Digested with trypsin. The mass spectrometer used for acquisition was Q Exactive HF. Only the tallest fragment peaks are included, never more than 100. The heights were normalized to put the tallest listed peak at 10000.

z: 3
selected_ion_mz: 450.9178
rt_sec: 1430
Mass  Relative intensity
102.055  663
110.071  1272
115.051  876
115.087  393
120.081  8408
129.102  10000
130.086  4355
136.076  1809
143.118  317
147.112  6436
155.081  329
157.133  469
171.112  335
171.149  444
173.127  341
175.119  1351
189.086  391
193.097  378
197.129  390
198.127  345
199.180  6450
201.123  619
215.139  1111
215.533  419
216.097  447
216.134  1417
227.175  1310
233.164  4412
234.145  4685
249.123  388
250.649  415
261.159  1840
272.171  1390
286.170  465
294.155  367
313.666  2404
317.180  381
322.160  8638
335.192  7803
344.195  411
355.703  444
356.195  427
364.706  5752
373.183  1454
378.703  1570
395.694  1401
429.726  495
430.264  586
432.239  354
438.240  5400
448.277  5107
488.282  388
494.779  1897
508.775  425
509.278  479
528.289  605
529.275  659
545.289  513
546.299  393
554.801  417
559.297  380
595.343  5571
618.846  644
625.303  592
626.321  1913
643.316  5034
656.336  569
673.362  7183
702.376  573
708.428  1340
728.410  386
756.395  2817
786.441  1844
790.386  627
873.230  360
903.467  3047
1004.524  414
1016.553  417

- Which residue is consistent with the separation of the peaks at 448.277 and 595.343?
  Measured gap 147.066 versus residue mass 147.068: a match to phenylalanine (F).

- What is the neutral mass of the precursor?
  1349.732 Da, where the mass equals 3 times (m/z − 1.00728).

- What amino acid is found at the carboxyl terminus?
  Lysine, K.

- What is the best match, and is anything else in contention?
  GGKREDIFITSK (0.90) or GGKREDLFITSK (0.10)

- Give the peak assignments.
  102.055 -> imm E | 115.051 -> b2 | 120.081 -> imm F | 129.102 -> y1-H2O | 130.086 -> y1-NH3 | 147.112 -> y1 | 189.086 -> internal TS | 197.129 -> internal IT-H2O | 215.139 -> internal IT | 216.134 -> y2-H2O | 233.164 -> internal IF-CO | 234.145 -> y2 | 261.159 -> internal IF | 317.180 -> y3-H2O | 322.160 -> b6(2+) | 335.192 -> y3 | 378.703 -> b7(2+) | 430.264 -> y4-H2O | 448.277 -> y4 | 508.775 -> b9(2+) | 509.278 -> b9(2+)+i | 528.289 -> b5 | 529.275 -> internal KRED | 554.801 -> y9(2+) | 559.297 -> b10(2+) | 595.343 -> y5 | 618.846 -> y10(2+) | 625.303 -> b6-H2O | 643.316 -> b6 | 708.428 -> y6 | 756.395 -> b7 | 903.467 -> b8 | 1016.553 -> b9

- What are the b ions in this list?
  b2, b5, b6, b7, b8, b9 and b10.

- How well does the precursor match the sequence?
  Error +0.9 ppm vs. calculated m/z 450.9174.

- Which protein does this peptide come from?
  NADP-dependent oxidoreductase domain-containing protein (A0A7M7G3Z9), residues 87 to 98 (not unique: other genes encoding it, 1).

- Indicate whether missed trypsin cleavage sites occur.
  The chain stayed uncut after K3 and R4, which makes 2.